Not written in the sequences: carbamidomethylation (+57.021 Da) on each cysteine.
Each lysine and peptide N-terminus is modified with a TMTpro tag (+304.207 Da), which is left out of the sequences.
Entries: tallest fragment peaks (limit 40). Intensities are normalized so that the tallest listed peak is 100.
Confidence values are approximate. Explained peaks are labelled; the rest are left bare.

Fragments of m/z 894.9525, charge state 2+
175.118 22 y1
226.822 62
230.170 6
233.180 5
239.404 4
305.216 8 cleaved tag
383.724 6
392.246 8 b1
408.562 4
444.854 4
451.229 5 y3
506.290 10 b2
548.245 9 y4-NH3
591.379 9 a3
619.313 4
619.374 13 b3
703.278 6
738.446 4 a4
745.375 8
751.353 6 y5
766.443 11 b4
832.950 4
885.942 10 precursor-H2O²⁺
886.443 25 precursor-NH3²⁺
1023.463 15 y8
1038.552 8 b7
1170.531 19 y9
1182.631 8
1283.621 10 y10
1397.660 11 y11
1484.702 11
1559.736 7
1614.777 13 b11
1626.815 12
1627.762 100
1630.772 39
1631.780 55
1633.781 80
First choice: SNLFQGSWNFER - near certain
Error: -0.6 ppm
Matched intensity: 34%
Backbone bonds with an ion: 7 of 11
Observed mass: 1787.890 Da

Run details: The protease here was trypsin. For these measurements the instrument was Orbitrap Fusion Lumos.